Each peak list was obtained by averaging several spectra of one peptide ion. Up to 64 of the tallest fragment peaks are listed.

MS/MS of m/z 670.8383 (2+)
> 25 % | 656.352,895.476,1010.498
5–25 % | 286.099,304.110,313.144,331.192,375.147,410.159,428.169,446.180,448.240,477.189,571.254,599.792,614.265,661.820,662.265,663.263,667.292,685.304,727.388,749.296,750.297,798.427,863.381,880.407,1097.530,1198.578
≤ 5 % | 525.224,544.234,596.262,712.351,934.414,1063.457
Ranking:
1) AATSDPAAPDLPSK - 99%
PTMs: none | Formula: C57H93N15O22 | Matched intensity: 75% | Cleavages seen: 7 of 13
Fragment assignments:
895.48 y(9)
656.35 y(6)
685.30 b(8)
428.17 b(5)-H2O
446.18 b(5)
331.19 y(3)
727.39 y(7)
1097.53 y(11)
448.24 y(9)(2+)
661.82 p-H2O(2+)
798.43 y(8)
614.27 b(7)
286.10 int(TSD-H2O)
304.11 int(TSD)
1198.58 y(12)
599.79 y(12)(2+)
667.29 b(8)-H2O
313.14 b(4)-H2O
375.15 int(ATSD)
596.26 b(7)-H2O
525.22 b(6)-H2O

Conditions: Organism of origin: Zea mays. Fragmentation | CID.